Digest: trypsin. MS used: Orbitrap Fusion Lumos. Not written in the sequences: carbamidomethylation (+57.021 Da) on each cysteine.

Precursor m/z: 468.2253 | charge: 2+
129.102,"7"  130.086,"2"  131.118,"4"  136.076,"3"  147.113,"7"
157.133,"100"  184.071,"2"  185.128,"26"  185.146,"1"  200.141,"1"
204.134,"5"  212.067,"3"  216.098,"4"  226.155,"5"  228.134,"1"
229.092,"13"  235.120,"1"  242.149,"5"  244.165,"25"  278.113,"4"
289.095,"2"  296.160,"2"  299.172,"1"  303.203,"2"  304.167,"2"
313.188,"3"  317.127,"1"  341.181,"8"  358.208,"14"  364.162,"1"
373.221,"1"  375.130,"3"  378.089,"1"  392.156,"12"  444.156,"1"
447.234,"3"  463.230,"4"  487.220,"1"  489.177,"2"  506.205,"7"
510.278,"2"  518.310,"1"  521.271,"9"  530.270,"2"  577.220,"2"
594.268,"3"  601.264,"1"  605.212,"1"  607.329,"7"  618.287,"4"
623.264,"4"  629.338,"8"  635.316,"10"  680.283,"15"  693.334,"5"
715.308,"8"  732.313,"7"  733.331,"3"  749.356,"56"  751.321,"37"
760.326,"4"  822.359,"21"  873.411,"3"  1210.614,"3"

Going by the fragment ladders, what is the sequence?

Charge 2+ and m/z 468.2253 put the neutral mass of the precursor at 934.436 Da.

For the y series, read from the C-terminus and start from water plus a proton (19.018):
y1 147.113: +128.095 = K
y? 303.203: +156.090 = maybe R, or G + V; order not shown
y? 463.230: +160.027 = C(+57.02)
y? 623.264: +160.034 = C(+57.02)
y? 680.283: +57.019 = G
y? 751.321: +71.038 = A
y? 822.359: +71.038 = A
The gap from the last y ion to the whole peptide (MH+) is 113.08, which corresponds to L/I

We read the b series from the N-terminus, starting from a proton (1.007):
b2 185.128: +184.121 = maybe A + L/I; order not shown
b? 313.188: +128.060 = maybe Q, or A + G; order not shown

The steps fix LAAGCC(156.090 Da)K, where a mass stands for residues that they leave open. L stands for leucine or isoleucine, which have the same mass.

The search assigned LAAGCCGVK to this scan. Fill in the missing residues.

156.090: GV, 156.090 by calculation
Total: 934.436 Da calculated, 934.436 Da from the precursor.

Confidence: secure, 98%
Fragment ions:
129.102,y1-H2O
130.086,y1-NH3
147.113,y1
157.133,a2
185.128,b2
289.095,int. AGC
303.203,y3
313.188,b4
317.127,int. CGV
378.089,int. GCC
463.230,y4
623.264,y5
680.283,y6
751.321,y7
822.359,y8